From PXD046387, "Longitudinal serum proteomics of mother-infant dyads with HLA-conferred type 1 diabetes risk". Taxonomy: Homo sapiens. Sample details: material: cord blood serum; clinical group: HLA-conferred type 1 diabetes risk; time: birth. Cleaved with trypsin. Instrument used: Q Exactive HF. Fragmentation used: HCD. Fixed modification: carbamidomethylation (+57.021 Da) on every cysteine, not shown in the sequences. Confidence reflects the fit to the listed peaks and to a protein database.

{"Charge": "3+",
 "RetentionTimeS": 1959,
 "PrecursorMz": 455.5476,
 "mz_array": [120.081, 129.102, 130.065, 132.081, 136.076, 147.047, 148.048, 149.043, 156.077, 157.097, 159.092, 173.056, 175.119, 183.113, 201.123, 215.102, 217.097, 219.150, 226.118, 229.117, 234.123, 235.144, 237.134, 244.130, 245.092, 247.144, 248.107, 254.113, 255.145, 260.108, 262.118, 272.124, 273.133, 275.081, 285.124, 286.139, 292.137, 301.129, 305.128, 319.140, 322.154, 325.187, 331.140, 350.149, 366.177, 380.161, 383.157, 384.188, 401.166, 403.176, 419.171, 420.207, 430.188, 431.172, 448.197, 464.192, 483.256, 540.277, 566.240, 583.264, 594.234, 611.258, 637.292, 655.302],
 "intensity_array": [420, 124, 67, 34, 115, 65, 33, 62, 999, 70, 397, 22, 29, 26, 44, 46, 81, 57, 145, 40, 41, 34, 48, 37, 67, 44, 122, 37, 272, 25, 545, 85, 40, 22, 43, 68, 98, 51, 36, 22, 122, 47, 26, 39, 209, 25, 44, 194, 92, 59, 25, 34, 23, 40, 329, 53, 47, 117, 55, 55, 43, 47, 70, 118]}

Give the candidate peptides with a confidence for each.
FNWYVDGVEVH
Confidence: 0.99

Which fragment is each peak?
[(156.077, "y1"), (255.145, "y2"), (384.188, "y3"), (483.256, "y4"), (540.277, "y5"), (655.302, "y6"), (262.118, "b2"), (448.197, "b3"), (611.258, "b4"), (237.134, "y2-H2O"), (366.177, "y3-H2O"), (637.292, "y6-H2O"), (245.092, "b2-NH3"), (430.188, "b3-H2O"), (431.172, "b3-NH3"), (594.234, "b4-NH3"), (234.123, "a2"), (420.207, "a3"), (583.264, "a4"), (129.102, "internal GV-CO"), (157.097, "internal GV"), (173.056, "internal DG"), (201.123, "internal VE-CO"), (215.102, "internal VD"), (229.117, "internal VE"), (272.124, "internal VDG"), (273.133, "internal NW-CO"), (286.139, "internal GVE"), (301.129, "internal NW"), (322.154, "internal WY-CO"), (350.149, "internal WY"), (401.166, "internal DGVE"), (464.192, "internal NWY"), (120.081, "Imm-F"), (136.076, "Imm-Y"), (159.092, "Imm-W")]

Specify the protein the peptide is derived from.
Immunoglobulin gamma-1 heavy chain (P0DOX5), residues 277 to 287 (shared; other genes: 3).